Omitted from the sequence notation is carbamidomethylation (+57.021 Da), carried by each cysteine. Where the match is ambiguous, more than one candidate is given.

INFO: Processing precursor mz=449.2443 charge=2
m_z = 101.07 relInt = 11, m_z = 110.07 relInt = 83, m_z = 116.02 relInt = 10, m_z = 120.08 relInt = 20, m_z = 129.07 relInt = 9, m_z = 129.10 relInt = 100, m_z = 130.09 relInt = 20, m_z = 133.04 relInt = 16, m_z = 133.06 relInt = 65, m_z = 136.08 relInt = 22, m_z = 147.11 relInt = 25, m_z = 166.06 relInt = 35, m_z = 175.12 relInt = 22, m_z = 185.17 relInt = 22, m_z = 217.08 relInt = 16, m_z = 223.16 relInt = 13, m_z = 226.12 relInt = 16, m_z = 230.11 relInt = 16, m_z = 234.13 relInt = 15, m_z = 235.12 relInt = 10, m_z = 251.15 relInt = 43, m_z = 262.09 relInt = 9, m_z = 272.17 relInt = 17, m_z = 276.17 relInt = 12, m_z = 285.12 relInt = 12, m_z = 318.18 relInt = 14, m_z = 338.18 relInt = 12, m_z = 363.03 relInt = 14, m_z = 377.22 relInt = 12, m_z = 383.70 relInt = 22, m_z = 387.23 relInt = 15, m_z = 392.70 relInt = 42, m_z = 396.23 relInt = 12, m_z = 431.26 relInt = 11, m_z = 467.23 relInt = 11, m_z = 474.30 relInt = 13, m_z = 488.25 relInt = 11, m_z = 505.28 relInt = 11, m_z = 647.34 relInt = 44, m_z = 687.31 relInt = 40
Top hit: IHSEIGNK
Confidence in the match: very strong
Modified residues: none; Measured neutral mass: 896.474 Da; Residues the ladder does not order: G6-N7
What each peak is: 147.11 [y1]; 318.18 [y3]; 431.26 [y4]; 647.34 [y6]; 392.70 [y7 2+]; 251.15 [b2]; 338.18 [b3]; 467.23 [b4]; 129.10 [y1-H2O]; 130.09 [y1-NH3]; 383.70 [y7-H2O 2+]; 223.16 [a2]; 110.07 [immonium H]

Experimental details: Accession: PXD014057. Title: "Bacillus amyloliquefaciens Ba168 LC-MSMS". Sample source (organism): Bacillus amyloliquefaciens. Experimental condition: strain: Ba168 (CGMCC 6462); material: culture supernatant proteins; medium: inorganic nitrogen medium (glucose, ammonium sulfate); time: 72 h; extract: ammonium sulfate precipitate, tryptic digest. The digesting enzyme was trypsin. Tandem mass spectra were obtained on Q Exactive.